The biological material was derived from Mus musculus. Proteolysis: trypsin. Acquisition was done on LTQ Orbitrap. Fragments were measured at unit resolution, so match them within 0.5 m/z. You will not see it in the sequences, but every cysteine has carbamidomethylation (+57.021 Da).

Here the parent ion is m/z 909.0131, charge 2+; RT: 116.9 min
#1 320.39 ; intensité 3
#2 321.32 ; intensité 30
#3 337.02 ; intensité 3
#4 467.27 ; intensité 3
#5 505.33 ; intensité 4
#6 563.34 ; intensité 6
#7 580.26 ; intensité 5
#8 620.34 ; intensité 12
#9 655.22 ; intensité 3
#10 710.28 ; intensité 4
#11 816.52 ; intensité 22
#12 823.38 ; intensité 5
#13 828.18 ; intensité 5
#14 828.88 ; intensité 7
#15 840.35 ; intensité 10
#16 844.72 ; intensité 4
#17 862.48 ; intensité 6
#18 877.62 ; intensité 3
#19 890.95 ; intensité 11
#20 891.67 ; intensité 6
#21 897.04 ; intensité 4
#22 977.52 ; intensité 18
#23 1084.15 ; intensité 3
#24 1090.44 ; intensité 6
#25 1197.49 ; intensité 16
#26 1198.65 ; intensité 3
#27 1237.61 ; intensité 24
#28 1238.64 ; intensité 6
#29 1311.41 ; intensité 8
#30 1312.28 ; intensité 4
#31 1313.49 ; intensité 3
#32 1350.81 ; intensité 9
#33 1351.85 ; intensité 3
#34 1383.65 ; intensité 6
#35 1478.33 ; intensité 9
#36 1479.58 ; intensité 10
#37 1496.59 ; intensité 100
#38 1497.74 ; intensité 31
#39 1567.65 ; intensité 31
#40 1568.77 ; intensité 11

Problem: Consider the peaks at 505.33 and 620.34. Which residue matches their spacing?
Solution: The spacing of 115.01 matches aspartate (D), whose residue mass is 115.03.

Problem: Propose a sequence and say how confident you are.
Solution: NAPAIIFIDELDAIAPK[Label:13C(6)] 0.99

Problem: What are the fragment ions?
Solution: 321.32 = y3; 337.02 = b4-NH3; 467.27 = b5; 505.33 = y5; 563.34 = b6-NH3; 580.26 = b6; 620.34 = y6; 710.28 = b7-NH3; 816.52 = y15 2+; 823.38 = b8-NH3; 840.35 = b8; 862.48 = y8; 977.52 = y9; 1090.44 = y10; 1197.49 = b11; 1198.65 = b11 isotope; 1237.61 = y11; 1238.64 = y11 isotope; 1350.81 = y12; 1351.85 = y12 isotope; 1383.65 = b13; 1479.58 = b14-NH3; 1496.59 = b14; 1497.74 = b14 isotope; 1567.65 = b15; 1568.77 = b15 isotope

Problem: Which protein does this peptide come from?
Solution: Transitional endoplasmic reticulum ATPase (Vcp, Q01853), residues 296 to 312.

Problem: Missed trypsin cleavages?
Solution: There are none.

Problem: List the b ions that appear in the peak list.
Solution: b5, b6, b8, b11, b13, b14 and b15.